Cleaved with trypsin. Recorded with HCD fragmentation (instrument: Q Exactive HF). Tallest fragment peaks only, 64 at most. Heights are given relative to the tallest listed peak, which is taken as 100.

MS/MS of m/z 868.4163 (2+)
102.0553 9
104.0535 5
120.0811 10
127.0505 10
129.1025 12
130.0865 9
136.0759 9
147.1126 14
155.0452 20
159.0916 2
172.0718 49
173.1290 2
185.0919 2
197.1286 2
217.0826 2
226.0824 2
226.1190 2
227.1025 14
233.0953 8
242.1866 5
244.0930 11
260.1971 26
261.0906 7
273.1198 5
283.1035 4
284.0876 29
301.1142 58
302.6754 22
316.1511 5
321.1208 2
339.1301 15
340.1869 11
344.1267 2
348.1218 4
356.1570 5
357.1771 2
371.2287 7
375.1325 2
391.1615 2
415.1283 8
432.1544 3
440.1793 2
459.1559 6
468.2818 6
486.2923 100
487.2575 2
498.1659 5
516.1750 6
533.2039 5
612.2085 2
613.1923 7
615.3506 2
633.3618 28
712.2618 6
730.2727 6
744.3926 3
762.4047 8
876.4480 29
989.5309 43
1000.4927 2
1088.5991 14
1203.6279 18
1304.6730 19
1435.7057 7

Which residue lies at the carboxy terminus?
Lysine, written K.

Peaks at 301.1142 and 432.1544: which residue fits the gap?
gap=131.0402; residue=methionine (M); residue mass=131.0405

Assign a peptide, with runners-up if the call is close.
GNEMTDVLNEFPELK
Confidence: secure

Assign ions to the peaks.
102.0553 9 immonium E
104.0535 5 immonium M
120.0811 10 immonium F
127.0505 10 n/a
129.1025 12 y1-H2O
130.0865 9 y1-NH3
136.0759 9 n/a
147.1126 14 y1
155.0452 20 b2-NH3
159.0916 2 n/a
172.0718 49 b2
173.1290 2 n/a
185.0919 2 n/a
197.1286 2 n/a
217.0826 2 internal-TD
226.0824 2 internal-NE-H2O
226.1190 2 n/a
227.1025 14 internal-PE
233.0953 8 internal-MT
242.1866 5 y2-H2O
244.0930 11 internal-NE
260.1971 26 y2
261.0906 7 internal-EM
273.1198 5 a3
283.1035 4 b3-H2O
284.0876 29 b3-NH3
301.1142 58 b3
302.6754 22 n/a
316.1511 5 internal-TDV
321.1208 2 n/a
339.1301 15 n/a
340.1869 11 internal-PEL
344.1267 2 n/a
348.1218 4 internal-MTD
356.1570 5 n/a
357.1771 2 internal-LNE
371.2287 7 y3-H2O
375.1325 2 internal-NEM
391.1615 2 internal-NEF
415.1283 8 b4-NH3
432.1544 3 b4
440.1793 2 n/a
459.1559 6 n/a
468.2818 6 y4-H2O
486.2923 100 y4
487.2575 2 internal-FPEL
498.1659 5 n/a
516.1750 6 b5-NH3
533.2039 5 b5
612.2085 2 n/a
613.1923 7 n/a
615.3506 2 y5-H2O
633.3618 28 y5
712.2618 6 n/a
730.2727 6 b7-NH3
744.3926 3 y6-H2O
762.4047 8 y6
876.4480 29 y7
989.5309 43 y8
1000.4927 2 n/a
1088.5991 14 y9
1203.6279 18 y10
1304.6730 19 y11
1435.7057 7 y12

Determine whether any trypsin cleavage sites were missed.
No missed sites.

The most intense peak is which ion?
The peak at m/z 486.2923 belongs to y4, i.e. the last 4 residues (PELK), charge 1+.

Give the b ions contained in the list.
b2, b3, b4 and b5.

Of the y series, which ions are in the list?
y1, y2, y4, y5, y6, y7, y8, y9, y10, y11 and y12.